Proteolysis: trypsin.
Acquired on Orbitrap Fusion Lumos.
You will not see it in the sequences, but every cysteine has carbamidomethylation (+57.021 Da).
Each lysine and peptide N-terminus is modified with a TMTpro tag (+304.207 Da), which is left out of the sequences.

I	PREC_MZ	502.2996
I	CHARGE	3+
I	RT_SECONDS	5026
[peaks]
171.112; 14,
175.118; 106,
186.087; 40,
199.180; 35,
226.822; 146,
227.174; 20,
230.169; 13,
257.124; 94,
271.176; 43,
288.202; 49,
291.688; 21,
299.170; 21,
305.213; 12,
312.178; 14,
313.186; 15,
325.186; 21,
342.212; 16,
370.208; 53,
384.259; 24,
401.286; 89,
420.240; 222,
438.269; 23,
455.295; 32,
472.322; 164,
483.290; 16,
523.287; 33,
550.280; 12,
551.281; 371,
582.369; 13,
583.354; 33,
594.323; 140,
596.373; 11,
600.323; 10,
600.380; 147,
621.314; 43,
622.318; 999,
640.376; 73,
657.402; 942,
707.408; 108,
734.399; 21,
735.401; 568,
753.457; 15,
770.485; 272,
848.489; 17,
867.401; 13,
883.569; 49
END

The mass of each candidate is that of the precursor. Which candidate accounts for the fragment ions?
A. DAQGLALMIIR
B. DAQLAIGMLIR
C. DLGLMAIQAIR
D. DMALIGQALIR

Chosen: D (DMALIGQALIR). Series b and y, matched ions: 4 for A, 4 for B, 4 for C and 13 for D.

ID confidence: 99%
Explained peaks: [(175.118, "y(1)"), (288.202, "y(2)"), (401.286, "y(3)"), (472.322, "y(4)"), (600.380, "y(5)"), (657.402, "y(6)"), (770.485, "y(7)"), (883.569, "y(8)"), (420.240, "b(1)"), (551.281, "b(2)"), (622.318, "b(3)"), (735.401, "b(4)"), (848.489, "b(5)"), (271.176, "y(2)-NH3"), (384.259, "y(3)-NH3"), (455.295, "y(4)-NH3"), (583.354, "y(5)-NH3"), (640.376, "y(6)-NH3"), (753.457, "y(7)-NH3"), (523.287, "a(2)"), (594.323, "a(3)"), (707.408, "a(4)"), (171.112, "internal IG"), (186.087, "internal GQ"), (199.180, "internal LI-CO"), (227.174, "internal LI"), (257.124, "internal GQA"), (299.170, "internal IGQ"), (313.186, "internal QAL"), (370.208, "internal IGQA"), (305.213, "whole tag")]